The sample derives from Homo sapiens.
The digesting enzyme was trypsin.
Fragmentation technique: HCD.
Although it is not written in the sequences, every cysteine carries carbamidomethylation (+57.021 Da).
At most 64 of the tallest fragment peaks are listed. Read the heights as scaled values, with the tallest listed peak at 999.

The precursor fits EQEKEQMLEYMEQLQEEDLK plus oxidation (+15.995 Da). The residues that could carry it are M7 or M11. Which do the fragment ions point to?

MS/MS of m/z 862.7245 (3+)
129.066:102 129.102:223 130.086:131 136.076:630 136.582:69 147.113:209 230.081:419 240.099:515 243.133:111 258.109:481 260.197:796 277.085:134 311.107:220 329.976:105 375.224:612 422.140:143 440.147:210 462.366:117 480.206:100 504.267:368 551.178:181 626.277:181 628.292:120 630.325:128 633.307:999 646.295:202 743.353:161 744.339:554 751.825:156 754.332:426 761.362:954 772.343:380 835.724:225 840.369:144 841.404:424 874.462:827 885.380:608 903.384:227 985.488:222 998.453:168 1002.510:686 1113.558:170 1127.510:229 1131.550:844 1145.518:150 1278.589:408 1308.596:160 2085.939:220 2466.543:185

The site is M11, and the peptide is written EQEKEQMLEYM(+15.99)EQLQEEDLK. Supporting ion data: b7 at 903.384, y10 at 1278.589 and b10 at 1308.596. Fit: M11, not M7.

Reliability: 99%
Identified fragments: y1-H2O at 129.102; y1-NH3 at 130.086; Imm-Y at 136.076; y1 at 147.113; b2-H2O at 240.099; LE internal at 243.133; b2 at 258.109; y2 at 260.197; M(+15.99)E internal at 277.085; YM(+15.99) internal at 311.107; y3 at 375.224; EYM(+15.99)-H2O internal at 422.140; EYM(+15.99) internal at 440.147; y4 at 504.267; b5-H2O at 626.277; y5 at 633.307; y6-H2O at 743.353; y6-NH3 at 744.339; b6-H2O at 754.332; y6 at 761.362; b6 at 772.343; y7 at 874.462; b7-H2O at 885.380; b7 at 903.384; y8-NH3 at 985.488; b8-H2O at 998.453; y8 at 1002.510; y9-H2O at 1113.558; b9-H2O at 1127.510; y9 at 1131.550; b9 at 1145.518; y10 at 1278.589; b10 at 1308.596